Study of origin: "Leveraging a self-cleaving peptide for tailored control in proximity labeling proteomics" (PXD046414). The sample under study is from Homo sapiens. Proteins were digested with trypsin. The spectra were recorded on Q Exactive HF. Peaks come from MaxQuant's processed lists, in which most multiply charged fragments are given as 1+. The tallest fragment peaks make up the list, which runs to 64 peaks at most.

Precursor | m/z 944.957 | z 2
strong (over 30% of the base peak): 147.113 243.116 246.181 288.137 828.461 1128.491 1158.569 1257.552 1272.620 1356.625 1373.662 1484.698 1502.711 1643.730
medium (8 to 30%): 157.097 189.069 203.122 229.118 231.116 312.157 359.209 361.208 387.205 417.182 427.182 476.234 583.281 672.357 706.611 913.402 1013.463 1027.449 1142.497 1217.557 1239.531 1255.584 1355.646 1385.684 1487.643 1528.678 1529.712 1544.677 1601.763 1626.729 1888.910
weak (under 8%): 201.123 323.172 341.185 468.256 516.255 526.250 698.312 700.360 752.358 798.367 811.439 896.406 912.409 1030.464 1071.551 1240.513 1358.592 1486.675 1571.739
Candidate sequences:
#1 VGMVETNSQDRPVDDVK, confident
Formula: C77H129N23O30S
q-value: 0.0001
Protein match: Peptidyl-prolyl cis-trans isomerase-like 1 (PPIL1, Q9Y3C6)
Fragment matches: 147.11 is y1, 157.10 is b2, 189.07 is GM internal, 201.12 is VE-CO internal, 203.12 is MV-CO internal, 229.12 is VE internal, 231.12 is MV internal, 246.18 is y2, 288.14 is b3, 312.16 is PVD internal, 359.21 is a4, 361.21 is y3, 387.21 is b4, 417.18 is GMVE internal, 427.18 is PVDD internal, 468.26 is DRPV internal, 476.23 is y4, 516.26 is b5, 526.25 is PVDDV internal, 672.36 is y6, 811.44 is y7-NH3, 828.46 is y7, 1071.55 is y9, 1158.57 is y10, 1217.56 is b11, 1255.58 is y11-NH3, 1272.62 is y11, 1355.65 is y12-H2O, 1356.63 is y12-NH3, 1373.66 is y12, 1484.70 is y13-H2O, 1502.71 is y13, 1601.76 is y14, 1643.73 is b15, 1888.91 is parent